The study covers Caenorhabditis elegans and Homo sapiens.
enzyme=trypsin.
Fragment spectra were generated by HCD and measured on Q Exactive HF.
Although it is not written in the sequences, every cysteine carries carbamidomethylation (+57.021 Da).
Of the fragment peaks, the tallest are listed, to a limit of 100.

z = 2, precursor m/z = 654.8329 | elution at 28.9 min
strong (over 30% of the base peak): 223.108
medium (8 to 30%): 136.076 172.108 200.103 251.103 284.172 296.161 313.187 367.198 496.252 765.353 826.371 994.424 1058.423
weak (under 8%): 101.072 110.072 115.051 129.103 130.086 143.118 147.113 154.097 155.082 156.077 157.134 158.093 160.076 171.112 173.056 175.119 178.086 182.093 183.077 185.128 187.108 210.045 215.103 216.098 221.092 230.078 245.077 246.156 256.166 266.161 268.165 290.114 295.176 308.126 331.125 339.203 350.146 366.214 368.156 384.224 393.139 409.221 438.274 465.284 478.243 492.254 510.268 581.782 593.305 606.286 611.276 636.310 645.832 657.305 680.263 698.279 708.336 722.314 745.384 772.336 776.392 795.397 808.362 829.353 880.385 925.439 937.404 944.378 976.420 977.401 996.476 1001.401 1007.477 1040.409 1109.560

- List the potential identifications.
  - QALAVSQDPDHK, probability 0.99

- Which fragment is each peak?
  y4 = 496.252, b3-NH3 = 296.161, y2 = 284.172, y7 = 826.371, b2 = 200.103, b3 = 313.187, b4-NH3 = 367.198, a2 = 172.108, b2-H2O = 182.093, y8 = 925.439, y9 = 996.476, b4-H2O = 366.214, Imm-H = 110.072, y4-H2O = 478.243, y2-H2O = 266.161, y10 = 1109.560, b4 = 384.224, y5 = 611.276, y1 = 147.113, precursor-H2O^2 = 645.832, internal-PDH = 350.146, b8-H2O = 795.397, a1 = 101.072, b3-H2O = 295.176, y1-H2O = 129.103, b2-NH3 = 183.077, b10-H2O = 1007.477, b5-H2O = 465.284, y1-NH3 = 130.086, internal-SQD = 331.125, y6-NH3 = 722.314, y7-H2O = 808.362, internal-ALA = 256.166, b11^2 = 581.782

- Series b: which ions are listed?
  b2, b3, b4 and b11.

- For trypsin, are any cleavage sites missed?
  No missed sites.

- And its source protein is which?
  Probable coatomer subunit beta' (copb-2, Q20168, Caenorhabditis elegans), residues 632 to 643.